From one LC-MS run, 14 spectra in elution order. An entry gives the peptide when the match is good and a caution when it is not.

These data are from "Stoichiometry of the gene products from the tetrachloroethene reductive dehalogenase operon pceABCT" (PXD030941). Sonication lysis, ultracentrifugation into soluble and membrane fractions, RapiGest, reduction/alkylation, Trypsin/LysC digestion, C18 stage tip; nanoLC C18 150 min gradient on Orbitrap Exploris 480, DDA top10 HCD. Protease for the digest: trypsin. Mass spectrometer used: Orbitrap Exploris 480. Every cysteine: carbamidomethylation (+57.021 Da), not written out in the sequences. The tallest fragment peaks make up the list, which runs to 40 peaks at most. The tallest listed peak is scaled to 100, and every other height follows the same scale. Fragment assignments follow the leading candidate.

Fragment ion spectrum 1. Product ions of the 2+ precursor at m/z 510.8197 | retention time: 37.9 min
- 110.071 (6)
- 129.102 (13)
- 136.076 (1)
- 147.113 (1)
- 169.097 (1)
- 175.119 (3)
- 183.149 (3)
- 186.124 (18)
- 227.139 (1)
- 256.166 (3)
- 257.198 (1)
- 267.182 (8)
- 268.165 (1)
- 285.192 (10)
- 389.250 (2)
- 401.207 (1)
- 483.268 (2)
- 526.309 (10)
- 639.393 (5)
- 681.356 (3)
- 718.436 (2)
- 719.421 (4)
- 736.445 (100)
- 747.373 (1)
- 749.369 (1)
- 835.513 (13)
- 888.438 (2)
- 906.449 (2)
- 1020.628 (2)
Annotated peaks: y(1)+ +R at 175.119, y(3)+ +TL at 389.250, y(4)+ +H at 526.309, y(5)+ +L at 639.393, y(6)+ +P at 736.445, y(7)+ +V at 835.513, b(2)+ +GK at 186.124, b(3)+ +V at 285.192, y(6)-H2O+ at 718.436, y(6)-NH3+ at 719.421, b(2)-NH3+ at 169.097, b(3)-H2O+ at 267.182, b(3)-NH3+ at 268.165, a(3)+ at 257.198, precursor+ at 1020.628, immonium H at 110.071
Peptide call: GKVPLHTLR (0.99)

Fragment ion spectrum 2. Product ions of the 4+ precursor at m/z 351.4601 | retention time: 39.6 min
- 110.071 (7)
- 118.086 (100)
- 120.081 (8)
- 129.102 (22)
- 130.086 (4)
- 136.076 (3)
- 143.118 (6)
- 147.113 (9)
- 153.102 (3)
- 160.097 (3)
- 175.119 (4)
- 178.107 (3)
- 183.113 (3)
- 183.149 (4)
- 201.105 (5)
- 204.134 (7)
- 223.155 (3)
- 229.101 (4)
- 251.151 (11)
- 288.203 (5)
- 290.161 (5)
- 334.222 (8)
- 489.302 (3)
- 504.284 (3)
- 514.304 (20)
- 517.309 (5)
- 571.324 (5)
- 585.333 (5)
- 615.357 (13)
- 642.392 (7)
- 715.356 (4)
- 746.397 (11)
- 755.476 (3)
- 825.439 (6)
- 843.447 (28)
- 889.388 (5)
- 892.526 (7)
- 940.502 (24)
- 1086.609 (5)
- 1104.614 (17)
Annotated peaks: y(1)+ +R at 175.119, y(2)+ +L at 288.203, y(5)+ +KPE at 642.392, y(6)+ +L at 755.476, y(8)++ +DH at 504.284, y(9)+ +P at 1104.614, y(9)-H2O+ at 1086.609, b(2)-H2O+ at 153.102, a(2)+ at 143.118, immonium H at 110.071
Peptide call: AVKPDHLKPELR (0.99)

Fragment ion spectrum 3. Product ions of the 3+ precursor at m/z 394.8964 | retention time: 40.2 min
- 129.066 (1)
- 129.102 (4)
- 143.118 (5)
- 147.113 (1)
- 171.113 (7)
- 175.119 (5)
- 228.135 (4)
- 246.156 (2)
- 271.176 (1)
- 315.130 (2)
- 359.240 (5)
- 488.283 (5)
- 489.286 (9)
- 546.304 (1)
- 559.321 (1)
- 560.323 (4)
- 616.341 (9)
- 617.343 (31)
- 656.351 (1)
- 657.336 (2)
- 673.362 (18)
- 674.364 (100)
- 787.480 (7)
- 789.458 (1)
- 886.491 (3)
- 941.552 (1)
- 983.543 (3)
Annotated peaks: y(1)+ +R at 175.119, y(2)+ +A at 246.156, y(3)+ +I at 359.240, y(8)+ at 886.491, y(9)+ +P at 983.543
Peptide call: KAPGGYHIIAR (0.90)

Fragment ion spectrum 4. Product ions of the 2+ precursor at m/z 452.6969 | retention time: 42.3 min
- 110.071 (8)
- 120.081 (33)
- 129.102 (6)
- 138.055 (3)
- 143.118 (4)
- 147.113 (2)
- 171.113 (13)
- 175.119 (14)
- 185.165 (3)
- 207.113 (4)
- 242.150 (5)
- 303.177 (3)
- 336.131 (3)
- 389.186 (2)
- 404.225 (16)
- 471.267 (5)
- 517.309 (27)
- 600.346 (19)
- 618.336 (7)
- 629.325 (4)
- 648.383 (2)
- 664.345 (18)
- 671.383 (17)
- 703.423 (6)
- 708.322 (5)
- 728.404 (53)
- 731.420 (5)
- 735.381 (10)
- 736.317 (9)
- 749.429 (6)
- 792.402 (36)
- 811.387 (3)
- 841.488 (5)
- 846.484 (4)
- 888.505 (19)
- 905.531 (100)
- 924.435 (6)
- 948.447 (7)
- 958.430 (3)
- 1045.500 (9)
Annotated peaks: nothing assigned
Peptide call: no reliable match

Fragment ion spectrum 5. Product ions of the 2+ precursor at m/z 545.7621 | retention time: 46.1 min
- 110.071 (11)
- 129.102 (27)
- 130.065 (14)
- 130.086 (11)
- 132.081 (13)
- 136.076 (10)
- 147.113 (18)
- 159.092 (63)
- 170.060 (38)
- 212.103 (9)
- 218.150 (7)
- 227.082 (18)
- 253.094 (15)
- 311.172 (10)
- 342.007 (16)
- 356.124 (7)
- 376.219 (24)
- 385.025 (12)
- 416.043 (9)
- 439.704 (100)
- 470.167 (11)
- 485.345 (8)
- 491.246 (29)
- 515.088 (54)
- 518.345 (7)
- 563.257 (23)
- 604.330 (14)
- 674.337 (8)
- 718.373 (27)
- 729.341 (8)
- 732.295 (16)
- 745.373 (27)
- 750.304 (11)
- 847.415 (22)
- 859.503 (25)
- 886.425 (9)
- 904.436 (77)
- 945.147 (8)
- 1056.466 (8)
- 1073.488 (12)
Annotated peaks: y(1)+ +K at 147.113, y(2)+ +A at 218.150, y(4)+ +GT at 376.219, y(5)+ +D at 491.246, y(6)+ +I at 604.330, y(7)+ +N at 718.373, y(8)+ +E at 847.415, y(9)+ +G at 904.436, y(1)-H2O+ at 129.102, y(1)-NH3+ at 130.086, y(9)-H2O+ at 886.425, b(4)-NH3+ at 470.167, immonium W at 159.092
Peptide call: WGENIDGTAK (0.99)

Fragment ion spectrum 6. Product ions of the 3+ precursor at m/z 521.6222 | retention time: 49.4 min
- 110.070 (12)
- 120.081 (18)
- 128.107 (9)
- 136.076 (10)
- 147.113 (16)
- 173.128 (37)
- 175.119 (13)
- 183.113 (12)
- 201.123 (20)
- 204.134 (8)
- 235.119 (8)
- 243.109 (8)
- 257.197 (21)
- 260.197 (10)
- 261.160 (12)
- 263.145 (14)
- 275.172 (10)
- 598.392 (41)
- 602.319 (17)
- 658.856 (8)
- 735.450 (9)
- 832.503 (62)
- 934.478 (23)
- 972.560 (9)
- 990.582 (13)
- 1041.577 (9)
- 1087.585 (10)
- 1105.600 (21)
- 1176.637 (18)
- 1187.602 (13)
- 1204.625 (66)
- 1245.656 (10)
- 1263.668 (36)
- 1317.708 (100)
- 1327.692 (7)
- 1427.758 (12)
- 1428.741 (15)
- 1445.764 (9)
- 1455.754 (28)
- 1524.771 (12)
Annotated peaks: y(1)+ +K at 147.113, y(2)+ +G at 204.134, y(3)+ +A at 275.172, y(6)+ +PII at 598.392, y(7)+ +H at 735.450, y(8)+ +P at 832.503, y(10)+ +GT at 990.582, y(11)+ +D at 1105.600, y(12)+ +A at 1176.637, y(13)+ +S at 1263.668, b(2)+ +VT at 201.123, y(10)-H2O+ at 972.560, y(11)-H2O+ at 1087.585, y(13)-H2O+ at 1245.656, y(15)-H2O+ at 1445.764, b(2)-H2O+ at 183.113, a(2)+ at 173.128, int PH at 235.119, immonium H at 110.070
Peptide call: VTVSADGTPHPIIAGK (0.99)

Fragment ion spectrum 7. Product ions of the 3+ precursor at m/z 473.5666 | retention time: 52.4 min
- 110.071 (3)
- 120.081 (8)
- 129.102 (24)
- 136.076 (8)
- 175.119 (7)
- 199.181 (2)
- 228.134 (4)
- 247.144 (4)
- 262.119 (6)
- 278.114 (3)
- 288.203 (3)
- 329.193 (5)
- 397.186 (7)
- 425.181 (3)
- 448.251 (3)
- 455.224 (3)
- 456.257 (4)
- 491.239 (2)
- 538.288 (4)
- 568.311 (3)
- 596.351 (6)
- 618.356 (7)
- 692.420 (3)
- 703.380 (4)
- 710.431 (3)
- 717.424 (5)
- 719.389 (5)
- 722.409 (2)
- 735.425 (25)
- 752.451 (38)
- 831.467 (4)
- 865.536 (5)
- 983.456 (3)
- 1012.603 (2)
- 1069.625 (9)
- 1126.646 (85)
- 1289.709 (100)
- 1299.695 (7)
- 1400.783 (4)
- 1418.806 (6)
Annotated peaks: y(1)+ +R at 175.119, y(4)+ +QGM at 491.239, y(8)+ at 983.456, b(2)+ +NL at 228.134, immonium H at 110.071, immonium Y at 136.076
Peptide call: NLAHYLSEQGMR (0.55)

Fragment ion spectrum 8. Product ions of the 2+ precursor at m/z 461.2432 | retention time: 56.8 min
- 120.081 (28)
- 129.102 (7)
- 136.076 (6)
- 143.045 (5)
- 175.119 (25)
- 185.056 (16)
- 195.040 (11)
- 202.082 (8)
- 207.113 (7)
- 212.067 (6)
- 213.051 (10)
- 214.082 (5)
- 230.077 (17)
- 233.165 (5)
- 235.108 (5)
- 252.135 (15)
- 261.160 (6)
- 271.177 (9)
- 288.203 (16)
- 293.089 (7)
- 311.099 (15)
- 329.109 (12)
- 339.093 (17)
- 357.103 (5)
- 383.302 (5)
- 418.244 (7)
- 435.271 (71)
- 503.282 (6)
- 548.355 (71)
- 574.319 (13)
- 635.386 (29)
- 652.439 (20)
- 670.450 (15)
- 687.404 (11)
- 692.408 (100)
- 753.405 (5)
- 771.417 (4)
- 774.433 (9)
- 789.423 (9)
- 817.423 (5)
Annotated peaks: y(1)+ +R at 175.119, y(2)+ +L at 288.203, y(3)+ +F at 435.271, y(4)+ +L at 548.355, y(5)+ +S at 635.386, y(6)+ +G at 692.408, b(2)+ +DN at 230.077, y(2)-NH3+ at 271.177, y(3)-NH3+ at 418.244, y(7)-NH3+ at 789.423, b(2)-H2O+ at 212.067, b(2)-NH3+ at 213.051, b(4)-NH3+ at 357.103, a(2)+ at 202.082, int LF-CO at 233.165, int LF at 261.160, immonium F at 120.081
Peptide call: DNGSLFLR (0.99)

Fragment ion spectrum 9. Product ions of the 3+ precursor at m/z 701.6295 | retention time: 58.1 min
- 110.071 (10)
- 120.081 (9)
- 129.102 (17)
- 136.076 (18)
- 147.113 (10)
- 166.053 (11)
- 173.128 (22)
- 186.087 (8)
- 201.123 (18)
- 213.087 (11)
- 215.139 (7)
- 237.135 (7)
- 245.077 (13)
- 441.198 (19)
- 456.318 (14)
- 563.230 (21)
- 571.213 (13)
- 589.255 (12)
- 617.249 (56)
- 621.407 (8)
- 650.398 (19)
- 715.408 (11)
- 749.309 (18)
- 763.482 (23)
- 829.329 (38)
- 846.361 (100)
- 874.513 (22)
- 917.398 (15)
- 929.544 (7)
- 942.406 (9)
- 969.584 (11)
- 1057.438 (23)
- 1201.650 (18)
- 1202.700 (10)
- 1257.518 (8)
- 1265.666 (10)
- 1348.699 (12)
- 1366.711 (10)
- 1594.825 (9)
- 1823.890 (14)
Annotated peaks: y(1)+ +K at 147.113, y(5)+ at 563.230, y(6)+ +W at 749.309, y(7)+ +P at 846.361, y(8)+ +A at 917.398, b(2)+ +HV at 237.135, b(5)+ +CGY at 617.249, b(7)+ +PD at 829.329, b(8)+ +L at 942.406, b(9)+ +D at 1057.438, b(11)+ +EA at 1257.518, y(1)-H2O+ at 129.102, a(5)+ at 589.255, int PD at 213.087, int DE at 245.077, int PDLD at 441.198, int PWGDD at 571.213, immonium H at 110.071, immonium Y at 136.076
Peptide call: HVCGYPDLDEAPWGDDEK (0.99)

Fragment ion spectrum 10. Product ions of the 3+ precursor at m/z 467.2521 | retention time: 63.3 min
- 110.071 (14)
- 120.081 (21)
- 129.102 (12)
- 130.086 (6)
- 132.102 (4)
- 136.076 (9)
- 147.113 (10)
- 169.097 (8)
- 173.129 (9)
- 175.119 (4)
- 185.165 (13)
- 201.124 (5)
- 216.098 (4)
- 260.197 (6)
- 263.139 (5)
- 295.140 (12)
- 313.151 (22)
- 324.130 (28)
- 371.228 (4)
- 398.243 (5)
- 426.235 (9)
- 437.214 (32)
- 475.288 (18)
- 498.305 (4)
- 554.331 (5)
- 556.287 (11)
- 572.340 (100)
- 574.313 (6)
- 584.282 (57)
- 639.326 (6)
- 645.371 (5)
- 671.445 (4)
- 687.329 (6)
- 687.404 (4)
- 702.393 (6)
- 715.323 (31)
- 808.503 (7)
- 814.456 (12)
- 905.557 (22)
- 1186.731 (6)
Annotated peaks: y(1)+ +K at 147.113, y(2)+ +I at 260.197, y(4)+ +SQ at 475.288, y(5)+ +P at 572.340, b(3)+ +DAH at 324.130, b(4)+ +I at 437.214, b(5)+ +F at 584.282, b(6)+ +M at 715.323, y(1)-H2O+ at 129.102, y(1)-NH3+ at 130.086, y(3)-NH3+ at 371.228, y(5)-H2O+ at 554.331, a(5)+ at 556.287, a(6)+ at 687.329, int SQ at 216.098, int PSQ-H2O at 295.140, int PSQ at 313.151, int LPSQ at 426.235, immonium H at 110.071, immonium F at 120.081
Peptide call: DAHIFMLPSQIK (0.99)

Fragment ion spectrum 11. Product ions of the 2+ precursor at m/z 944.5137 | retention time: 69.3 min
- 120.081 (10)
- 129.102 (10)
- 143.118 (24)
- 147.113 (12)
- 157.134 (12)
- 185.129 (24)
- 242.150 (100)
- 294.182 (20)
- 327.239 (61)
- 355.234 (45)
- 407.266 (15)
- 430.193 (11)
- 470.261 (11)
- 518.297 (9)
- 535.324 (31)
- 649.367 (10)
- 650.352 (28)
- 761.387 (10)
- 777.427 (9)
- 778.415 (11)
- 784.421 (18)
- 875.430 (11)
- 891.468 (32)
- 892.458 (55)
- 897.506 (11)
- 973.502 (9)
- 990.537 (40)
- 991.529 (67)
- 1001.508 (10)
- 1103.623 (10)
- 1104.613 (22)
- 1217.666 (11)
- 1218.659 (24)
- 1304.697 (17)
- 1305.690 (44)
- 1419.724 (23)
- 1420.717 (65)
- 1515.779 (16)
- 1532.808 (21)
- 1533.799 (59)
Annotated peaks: y(1)+ +K at 147.113, y(2)+ +F at 294.182, y(3)+ +L at 407.266, y(4)+ +Q at 535.324, y(5)+ +N(+0.98) at 650.352, y(6)+ +Q at 778.415, y(7)+ +N at 892.458, y(8)+ +V at 991.529, y(9)+ +I at 1104.613, y(10)+ +N at 1218.659, y(11)+ +S at 1305.690, y(12)+ +D at 1420.717, y(13)+ +L at 1533.799, b(2)+ +IA at 185.129, b(3)+ +G at 242.150, b(4)+ +I at 355.234, b(8)+ at 784.421, b(9)+ +I at 897.506, y(1)-H2O+ at 129.102, y(4)-NH3+ at 518.297, y(6)-NH3+ at 761.387, y(7)-NH3+ at 875.430, y(13)-H2O+ at 1515.779, a(2)+ at 157.134, a(4)+ at 327.239, int LDSN at 430.193, immonium F at 120.081
Peptide call: IAGILDSNIVNQN(+0.98)QLFK (0.95)

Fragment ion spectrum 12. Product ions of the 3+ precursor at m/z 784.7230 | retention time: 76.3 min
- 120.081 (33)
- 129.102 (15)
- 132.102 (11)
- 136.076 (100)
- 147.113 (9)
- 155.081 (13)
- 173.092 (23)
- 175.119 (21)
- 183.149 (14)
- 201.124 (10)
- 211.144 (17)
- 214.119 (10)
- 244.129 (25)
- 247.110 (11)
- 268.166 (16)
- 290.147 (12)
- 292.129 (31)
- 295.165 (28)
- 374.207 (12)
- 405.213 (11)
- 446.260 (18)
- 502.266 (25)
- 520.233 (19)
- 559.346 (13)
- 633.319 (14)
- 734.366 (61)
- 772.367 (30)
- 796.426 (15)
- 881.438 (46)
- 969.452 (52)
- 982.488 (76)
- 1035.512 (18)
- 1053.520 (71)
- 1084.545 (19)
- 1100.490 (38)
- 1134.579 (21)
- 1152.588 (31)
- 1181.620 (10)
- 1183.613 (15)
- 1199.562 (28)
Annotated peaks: y(1)+ +R at 175.119, y(2)+ +D at 290.147, y(4)+ +TE at 520.233, y(5)+ +I at 633.319, y(6)+ +T at 734.366, y(7)+ +F at 881.438, y(8)+ +T at 982.488, y(9)+ +A at 1053.520, y(10)+ +V at 1152.588, b(2)+ +GP at 155.081, b(3)+ +L at 268.166, b(10)+ at 969.452, b(11)+ +M at 1100.490, b(12)+ +V at 1199.562, y(9)-H2O+ at 1035.512, y(10)-H2O+ at 1134.579, int AT at 173.092, int PL-CO at 183.149, int PL at 211.144, immonium F at 120.081
Peptide call: GPLLDSGDVDMVVATFTITEDR as its M+1 isotope (0.99)

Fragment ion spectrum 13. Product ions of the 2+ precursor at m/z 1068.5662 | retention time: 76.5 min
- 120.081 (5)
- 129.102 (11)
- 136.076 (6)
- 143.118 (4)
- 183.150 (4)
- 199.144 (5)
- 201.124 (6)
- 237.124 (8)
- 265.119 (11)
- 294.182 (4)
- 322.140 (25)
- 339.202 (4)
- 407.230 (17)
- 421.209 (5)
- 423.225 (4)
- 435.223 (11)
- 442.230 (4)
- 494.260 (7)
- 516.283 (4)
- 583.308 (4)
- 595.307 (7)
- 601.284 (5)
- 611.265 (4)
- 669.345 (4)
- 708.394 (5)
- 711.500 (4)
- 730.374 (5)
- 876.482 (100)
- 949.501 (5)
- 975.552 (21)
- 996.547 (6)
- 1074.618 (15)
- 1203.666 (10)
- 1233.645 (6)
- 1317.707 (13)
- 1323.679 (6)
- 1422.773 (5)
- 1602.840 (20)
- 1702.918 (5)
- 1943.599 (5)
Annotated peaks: y(2)+ +FK at 294.182, y(3)+ +E at 423.225, y(4)+ +A at 494.260, y(5)+ +T at 595.307, y(6)+ +L at 708.394, y(8)+ +PA at 876.482, y(9)+ +V at 975.552, y(10)+ +V at 1074.618, y(11)+ +E at 1203.666, y(12)+ +N at 1317.707, y(15)+ +GDL at 1602.840, b(2)+ +TY at 265.119, b(3)+ +G at 322.140, b(4)+ +I at 435.223, y(1)-H2O+ at 129.102, b(5)-H2O+ at 516.283, a(2)+ at 237.124, a(4)+ at 407.230, int VV at 199.144, int NEVV at 442.230, int PALTAE at 583.308, immonium F at 120.081, immonium Y at 136.076
Peptide call: TYGIVGDLNEVVPALTAEFK (0.99)

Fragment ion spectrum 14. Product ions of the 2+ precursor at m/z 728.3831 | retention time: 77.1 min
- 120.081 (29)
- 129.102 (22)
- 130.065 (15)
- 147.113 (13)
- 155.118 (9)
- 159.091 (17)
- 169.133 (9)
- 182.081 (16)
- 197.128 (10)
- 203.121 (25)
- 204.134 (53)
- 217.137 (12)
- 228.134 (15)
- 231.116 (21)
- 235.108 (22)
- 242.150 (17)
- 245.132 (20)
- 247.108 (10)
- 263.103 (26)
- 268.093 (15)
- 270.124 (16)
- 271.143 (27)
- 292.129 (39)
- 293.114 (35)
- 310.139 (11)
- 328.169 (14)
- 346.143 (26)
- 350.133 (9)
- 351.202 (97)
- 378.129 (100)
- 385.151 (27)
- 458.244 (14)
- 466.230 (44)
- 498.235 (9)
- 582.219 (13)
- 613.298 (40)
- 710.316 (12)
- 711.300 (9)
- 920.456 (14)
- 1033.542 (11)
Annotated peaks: y(1)+ +Y at 182.081, y(2)+ +Q at 310.139, b(2)+ +VM at 231.116, b(4)+ +IN at 458.244, b(8)+ at 920.456, b(9)+ +L at 1033.542, y(2)-H2O+ at 292.129, y(2)-NH3+ at 293.114, a(2)+ at 203.121
Peptide call: VMINIYEGLLQY (0.99)